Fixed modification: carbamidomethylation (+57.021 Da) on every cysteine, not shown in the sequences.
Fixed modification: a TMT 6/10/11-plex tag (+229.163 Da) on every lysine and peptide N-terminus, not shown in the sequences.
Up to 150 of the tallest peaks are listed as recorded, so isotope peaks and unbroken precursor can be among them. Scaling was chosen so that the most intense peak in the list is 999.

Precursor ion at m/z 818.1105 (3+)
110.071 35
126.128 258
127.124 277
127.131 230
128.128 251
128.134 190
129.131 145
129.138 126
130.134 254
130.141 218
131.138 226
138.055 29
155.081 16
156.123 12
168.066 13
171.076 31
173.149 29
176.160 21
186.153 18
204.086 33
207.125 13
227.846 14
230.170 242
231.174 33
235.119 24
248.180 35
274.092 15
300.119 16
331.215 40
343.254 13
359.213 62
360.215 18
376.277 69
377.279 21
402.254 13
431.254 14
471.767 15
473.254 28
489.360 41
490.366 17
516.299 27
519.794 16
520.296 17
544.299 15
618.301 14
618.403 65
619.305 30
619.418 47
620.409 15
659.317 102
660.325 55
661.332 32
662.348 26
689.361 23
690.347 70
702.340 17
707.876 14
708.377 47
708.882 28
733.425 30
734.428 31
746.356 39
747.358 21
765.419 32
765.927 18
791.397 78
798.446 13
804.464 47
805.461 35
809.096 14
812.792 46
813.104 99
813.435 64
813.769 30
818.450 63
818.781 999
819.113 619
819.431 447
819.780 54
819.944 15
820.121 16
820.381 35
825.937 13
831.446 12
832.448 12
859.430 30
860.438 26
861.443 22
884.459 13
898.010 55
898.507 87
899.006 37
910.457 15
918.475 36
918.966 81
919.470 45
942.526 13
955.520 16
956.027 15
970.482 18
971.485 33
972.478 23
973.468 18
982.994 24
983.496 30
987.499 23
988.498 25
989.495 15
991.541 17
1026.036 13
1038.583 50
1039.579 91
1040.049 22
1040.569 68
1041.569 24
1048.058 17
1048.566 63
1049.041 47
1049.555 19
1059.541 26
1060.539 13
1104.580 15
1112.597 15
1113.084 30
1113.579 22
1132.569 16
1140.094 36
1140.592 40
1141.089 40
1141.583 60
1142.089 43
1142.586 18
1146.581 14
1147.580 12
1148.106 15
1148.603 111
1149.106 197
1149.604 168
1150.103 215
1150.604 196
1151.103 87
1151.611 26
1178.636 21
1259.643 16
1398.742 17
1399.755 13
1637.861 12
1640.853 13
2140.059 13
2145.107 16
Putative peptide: ENADSLQASLRPHADELK
Confidence in the match: 99%
Next best: -
Theoretical neutral mass: 2451.3123 Da | Explained intensity: 38% | Bonds covered: 13 of 17 | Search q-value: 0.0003 | Protein: Apolipoprotein A-IV (APOA4, P06727) | Precursor neutral mass: 2451.310 Da | Order not shown by the fragments: A8-R11, P12-H13
Annotation: 376.28 [y1]; 489.36 [y2]; 618.40 [y3]; 733.43 [y4]; 804.46 [y5]; 1038.58 [y7]; 519.79 [y7(2+)]; 359.21 [b1]; 473.25 [b2]; 544.30 [b3]; 659.32 [b4]; 746.36 [b5]; 859.43 [b6]; 987.50 [b7]; 707.88 [b11(2+)]; 970.48 [b7-17]; 973.47 [b16-18(2+)]; 331.22 [a1]; 516.30 [a3]; 831.45 [a6]; 110.07 [imm(H)]; 230.17 [intact tag]; 126.13 [reporter]; 127.12 [reporter]; 127.13 [reporter]; 128.13 [reporter]; 128.13 [reporter]; 129.13 [reporter]; 129.14 [reporter]; 130.13 [reporter]; 130.14 [reporter]; 131.14 [reporter]; 231.17 [intact tag 13C]; 360.22 [b1 13C]; 377.28 [y1 13C]; 490.37 [y2 13C]; 520.30 [y7(2+) 13C]; 660.33 [b4 13C]; 661.33 [b4 13C2]; 747.36 [b5 13C]; 805.46 [y5 13C]; 832.45 [a6 13C]; 860.44 [b6 13C]; 861.44 [b6 13C2]; 988.50 [b7 13C]; 989.50 [b7 13C2]

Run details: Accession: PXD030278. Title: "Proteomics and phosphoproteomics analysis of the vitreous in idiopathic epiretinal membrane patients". The biological source of the sample is Homo sapiens. Experimental condition: material: vitreous humor. Peptides were produced with trypsin as the protease. How were the spectra acquired? On Orbitrap Exploris 480, using HCD.